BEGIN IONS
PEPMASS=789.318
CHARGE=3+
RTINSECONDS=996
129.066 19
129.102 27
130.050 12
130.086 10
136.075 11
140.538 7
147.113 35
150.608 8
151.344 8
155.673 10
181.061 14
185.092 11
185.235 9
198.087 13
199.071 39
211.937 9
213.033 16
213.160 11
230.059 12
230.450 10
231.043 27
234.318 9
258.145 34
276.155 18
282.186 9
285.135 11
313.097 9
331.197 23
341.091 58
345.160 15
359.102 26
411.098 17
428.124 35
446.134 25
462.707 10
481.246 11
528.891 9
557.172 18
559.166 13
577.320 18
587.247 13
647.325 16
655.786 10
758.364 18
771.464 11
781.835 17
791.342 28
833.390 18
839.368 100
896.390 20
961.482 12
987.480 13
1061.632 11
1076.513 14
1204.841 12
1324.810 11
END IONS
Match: C[Pyro-carbamidomethyl]SQSENPSEC[Carbamidomethyl]QDKGEEELEK
Chance of being right: 0.75
Other contenders: anything else, probability 0.25
Labelled peaks: 129.102 y1-H2O; 130.086 y1-NH3; 147.113 y1; 185.092 internal-PS; 213.033 b2-H2O; 231.043 b2; 258.145 y2-H2O; 276.155 y2; 341.091 b3-H2O; 359.102 b3; 428.124 b4-H2O; 446.134 b4; 481.246 y8 2+; 557.172 b5-H2O; 647.325 y5; 758.364 y6-H2O; 781.835 y13-H2O 2+; 833.390 y7; 839.368 y14 2+; 896.390 y15 2+; 961.482 y8; 1076.513 y9

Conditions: The peptides result from digestion with trypsin. MS used: Q Exactive.